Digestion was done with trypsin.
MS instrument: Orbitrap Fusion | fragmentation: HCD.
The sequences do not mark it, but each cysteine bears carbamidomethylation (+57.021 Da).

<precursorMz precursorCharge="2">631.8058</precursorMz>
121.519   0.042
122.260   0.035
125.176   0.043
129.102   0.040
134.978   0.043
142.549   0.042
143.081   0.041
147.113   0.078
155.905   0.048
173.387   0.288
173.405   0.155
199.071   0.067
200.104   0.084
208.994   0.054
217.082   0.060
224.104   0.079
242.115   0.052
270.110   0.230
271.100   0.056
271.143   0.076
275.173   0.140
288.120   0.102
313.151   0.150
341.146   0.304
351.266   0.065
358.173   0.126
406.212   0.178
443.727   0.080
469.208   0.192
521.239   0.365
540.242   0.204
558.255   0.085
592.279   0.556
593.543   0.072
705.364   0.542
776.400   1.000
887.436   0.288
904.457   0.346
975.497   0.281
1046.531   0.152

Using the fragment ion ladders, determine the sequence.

Precursor record: m/z 631.8058 | charge 2+ | neutral mass 1261.597 Da.

y series, read from the C-terminus, beginning at water plus a proton (19.018):
y1 147.113: +128.095 = K
y2 275.173: +128.060 = Q
y3 406.212: +131.039 = M
y4 521.239: +115.027 = a mass that would fit D
y5 592.279: +71.040 = A
y6 705.364: +113.085 = L/I
y7 776.400: +71.036 = A
y8 904.457: +128.057 = Q
y9 975.497: +71.040 = A
y10 1046.531: +71.034 = A
Intact peptide (MH+) less the final y ion: 216.07 = a gap consistent with D + T, or E + S

b-ion series, N-terminus onward, starting at 1.007 (a proton):
b2 217.082: +216.075 = a gap consistent with D + T, or E + S
b3 288.120: +71.038 = A
b? 558.255: +270.135 = a gap consistent with N + R

Together the steps give {216.075}AAQALA{115.027}MQK, with each open stretch written as its mass. L stands for leucine or isoleucine, which have the same mass.

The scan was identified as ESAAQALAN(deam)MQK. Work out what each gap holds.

ES accounts for the 216.075 gap (calc. 216.075).
N(deam) accounts for the 115.027 gap (calc. 115.027).
Calculated mass 1261.597 Da; observed 1261.597 Da.

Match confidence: 98%
Peak identities: 129.102 = y(1)-H2O; 143.081 = internal AA; 147.113 = y(1); 199.071 = b(2)-H2O; 200.104 = internal AQ; 217.082 = b(2); 270.110 = b(3)-H2O; 271.143 = internal AAQ; 275.173 = y(2); 288.120 = b(3); 341.146 = b(4)-H2O; 358.173 = internal SAAQ; 406.212 = y(3); 469.208 = b(5)-H2O; 521.239 = y(4); 540.242 = b(6)-H2O; 558.255 = b(6); 592.279 = y(5); 705.364 = y(6); 776.400 = y(7); 887.436 = y(8)-NH3; 904.457 = y(8); 975.497 = y(9); 1046.531 = y(10)